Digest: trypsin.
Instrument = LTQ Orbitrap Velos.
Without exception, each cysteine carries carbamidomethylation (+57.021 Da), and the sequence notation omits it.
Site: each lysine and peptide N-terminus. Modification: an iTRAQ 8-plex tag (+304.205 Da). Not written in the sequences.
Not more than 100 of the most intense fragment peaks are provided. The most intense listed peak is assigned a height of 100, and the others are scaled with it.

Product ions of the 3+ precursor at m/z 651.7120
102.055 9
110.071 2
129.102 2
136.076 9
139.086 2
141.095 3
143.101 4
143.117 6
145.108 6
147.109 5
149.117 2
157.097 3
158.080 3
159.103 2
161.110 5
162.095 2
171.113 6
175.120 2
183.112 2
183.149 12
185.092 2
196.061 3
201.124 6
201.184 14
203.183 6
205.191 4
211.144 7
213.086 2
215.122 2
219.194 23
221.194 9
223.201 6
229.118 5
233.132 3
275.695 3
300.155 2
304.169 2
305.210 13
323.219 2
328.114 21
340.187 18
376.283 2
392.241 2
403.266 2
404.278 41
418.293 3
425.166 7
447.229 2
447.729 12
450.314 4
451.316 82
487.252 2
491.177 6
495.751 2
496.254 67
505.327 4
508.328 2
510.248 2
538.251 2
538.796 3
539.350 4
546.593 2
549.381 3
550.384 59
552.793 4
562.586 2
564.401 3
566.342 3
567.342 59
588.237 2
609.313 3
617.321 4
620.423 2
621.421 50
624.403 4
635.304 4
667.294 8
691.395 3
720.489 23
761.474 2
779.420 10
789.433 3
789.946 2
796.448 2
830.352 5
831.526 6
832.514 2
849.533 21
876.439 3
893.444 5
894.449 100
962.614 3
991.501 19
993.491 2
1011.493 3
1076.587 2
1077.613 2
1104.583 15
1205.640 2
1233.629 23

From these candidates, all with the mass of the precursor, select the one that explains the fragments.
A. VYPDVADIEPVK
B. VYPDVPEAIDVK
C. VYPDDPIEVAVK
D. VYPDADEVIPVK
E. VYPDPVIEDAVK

C, namely VYPDDPIEVAVK. b and y ions matched to peaks: 6 for A, 8 for B, 14 for C, 6 for D and 7 for E.

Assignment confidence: very strong, 99%
Peak assignments:
| m/z | ion |
|---|---|
| 102.055 | Imm-E |
| 136.076 | Imm-Y |
| 143.117 | VA-CO internal |
| 171.113 | VA internal |
| 183.149 | PI-CO internal |
| 185.092 | PD-CO internal |
| 201.124 | EV-CO internal |
| 211.144 | PI internal |
| 213.086 | PD internal |
| 229.118 | EV internal |
| 275.695 | y2²⁺ |
| 300.155 | EVA internal |
| 305.210 | intact tag |
| 328.114 | PDD internal |
| 340.187 | PIE internal |
| 376.283 | a1 |
| 404.278 | b1 |
| 425.166 | PDDP internal |
| 451.316 | y1 |
| 491.177 | YPDD internal |
| 538.251 | PDDPI internal |
| 539.350 | a2 |
| 550.384 | y2 |
| 567.342 | b2 |
| 621.421 | y3 |
| 667.294 | PDDPIE internal |
| 720.489 | y4 |
| 779.420 | b4 |
| 831.526 | y5-H2O |
| 849.533 | y5 |
| 876.439 | b5-H2O |
| 894.449 | b5 |
| 962.614 | y6 |
| 991.501 | b6 |
| 1076.587 | a7 |
| 1104.583 | b7 |
| 1233.629 | b8 |